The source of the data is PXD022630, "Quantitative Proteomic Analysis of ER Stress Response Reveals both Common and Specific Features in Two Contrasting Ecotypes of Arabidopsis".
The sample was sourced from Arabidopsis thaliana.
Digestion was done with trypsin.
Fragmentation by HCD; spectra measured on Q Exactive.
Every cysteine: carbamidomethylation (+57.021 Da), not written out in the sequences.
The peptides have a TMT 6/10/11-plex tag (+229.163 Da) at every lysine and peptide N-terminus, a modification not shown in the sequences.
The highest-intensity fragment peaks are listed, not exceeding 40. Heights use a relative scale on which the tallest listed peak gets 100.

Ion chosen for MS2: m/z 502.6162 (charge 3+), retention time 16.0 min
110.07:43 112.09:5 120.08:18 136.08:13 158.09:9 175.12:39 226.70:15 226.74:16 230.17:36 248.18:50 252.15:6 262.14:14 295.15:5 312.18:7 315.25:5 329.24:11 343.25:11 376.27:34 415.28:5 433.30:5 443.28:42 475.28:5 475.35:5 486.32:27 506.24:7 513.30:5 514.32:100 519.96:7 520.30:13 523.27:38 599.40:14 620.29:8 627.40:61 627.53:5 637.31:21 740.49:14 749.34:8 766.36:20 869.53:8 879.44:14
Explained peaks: 175.12 (y1 +R) | 312.18 (y2 +H) | 523.27 (y4 +PN) | 262.14 (y4 2+) | 637.31 (y5 +N) | 766.36 (y6 +E) | 879.44 (y7 +L) | 329.24 (b1 +V) | 443.28 (b2 +N) | 514.32 (b3 +A) | 627.40 (b4 +L) | 740.49 (b5 +L) | 869.53 (b6 +E) | 158.09 (y1-NH3) | 295.15 (y2-NH3) | 506.24 (y4-NH3) | 620.29 (y5-NH3) | 749.34 (y6-NH3) | 415.28 (a2) | 486.32 (a3) | 599.40 (a4) | 110.07 (immonium H) | 112.09 (immonium R-NH3) | 230.17 (intact tag)
Possible identities: {"VNALLENPNHR": "99%"}
PTMs: only the fixed ones
Chemical formula: C62[13C]4H109N20[15N]O19
Precursor error: -3.0 ppm
Bonds covered: 9 of 10
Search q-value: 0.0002